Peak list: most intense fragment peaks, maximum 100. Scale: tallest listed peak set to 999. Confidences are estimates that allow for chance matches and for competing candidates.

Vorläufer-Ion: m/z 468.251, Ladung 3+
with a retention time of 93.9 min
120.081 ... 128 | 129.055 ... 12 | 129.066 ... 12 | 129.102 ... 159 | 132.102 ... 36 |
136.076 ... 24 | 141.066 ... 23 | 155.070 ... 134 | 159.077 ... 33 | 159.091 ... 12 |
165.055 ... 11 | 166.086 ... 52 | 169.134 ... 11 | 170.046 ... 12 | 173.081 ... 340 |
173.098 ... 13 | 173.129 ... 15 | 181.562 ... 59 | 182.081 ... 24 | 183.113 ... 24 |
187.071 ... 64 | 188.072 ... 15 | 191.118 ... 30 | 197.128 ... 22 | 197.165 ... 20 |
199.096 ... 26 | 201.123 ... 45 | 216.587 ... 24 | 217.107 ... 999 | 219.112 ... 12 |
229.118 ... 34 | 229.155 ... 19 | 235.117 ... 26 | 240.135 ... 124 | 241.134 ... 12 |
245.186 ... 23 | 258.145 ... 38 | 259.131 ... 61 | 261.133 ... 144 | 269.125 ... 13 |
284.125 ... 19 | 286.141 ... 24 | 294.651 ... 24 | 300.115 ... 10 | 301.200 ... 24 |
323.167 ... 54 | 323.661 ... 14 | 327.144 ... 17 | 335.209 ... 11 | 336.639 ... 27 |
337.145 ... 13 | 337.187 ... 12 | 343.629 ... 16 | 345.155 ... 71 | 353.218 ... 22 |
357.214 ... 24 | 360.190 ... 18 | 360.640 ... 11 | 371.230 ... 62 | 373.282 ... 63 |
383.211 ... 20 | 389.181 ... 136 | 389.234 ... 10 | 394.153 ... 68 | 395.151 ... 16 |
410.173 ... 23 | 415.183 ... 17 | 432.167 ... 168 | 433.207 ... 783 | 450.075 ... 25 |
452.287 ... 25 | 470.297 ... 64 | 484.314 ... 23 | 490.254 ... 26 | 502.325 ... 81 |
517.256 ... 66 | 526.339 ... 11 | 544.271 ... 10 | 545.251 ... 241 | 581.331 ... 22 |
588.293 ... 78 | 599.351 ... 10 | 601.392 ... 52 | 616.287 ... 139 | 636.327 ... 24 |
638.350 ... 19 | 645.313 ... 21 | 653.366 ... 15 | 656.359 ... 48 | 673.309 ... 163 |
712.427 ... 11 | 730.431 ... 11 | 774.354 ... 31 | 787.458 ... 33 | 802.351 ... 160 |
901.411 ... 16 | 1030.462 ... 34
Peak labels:
m/z 132.102: y1
m/z 216.587: b3++
m/z 245.186: y2
m/z 286.141: internal GEV
m/z 300.115: b2-NH3
m/z 301.200: y5++
m/z 353.218: internal EKL-H2O
m/z 357.214: internal VEK
m/z 371.230: internal EKL
m/z 373.282: y3
m/z 415.183: internal GEVE
m/z 432.167: b3
m/z 470.297: internal VEKL
m/z 484.314: y4-H2O
m/z 502.325: y4
m/z 517.256: a4
m/z 545.251: b4
m/z 588.293: a5
m/z 601.392: y5
m/z 616.287: b5
m/z 636.327: b11++
m/z 645.313: a6
m/z 673.309: b6
m/z 712.427: y6-H2O
m/z 730.431: y6
m/z 774.354: a7
m/z 787.458: y7
m/z 802.351: b7
m/z 1030.462: b9
Hits:
  C[Carbamidomethyl]RDLAGEVEKLL, 99%
PTMs: carbamidomethylation on C1
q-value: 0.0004
From protein: AP-1 complex subunit gamma-1 (AP1G1, O43747)
Location: 135-146
Protein's organism: Homo sapiens
Precursor neutral mass: 1401.731 Da
Peptide ends: one end was not made by the enzyme

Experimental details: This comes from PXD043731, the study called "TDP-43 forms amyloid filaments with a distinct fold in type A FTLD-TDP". The material is from Homo sapiens. Digested with chymotrypsin. For these measurements the instrument was Orbitrap Eclipse and fragmentation was done by HCD.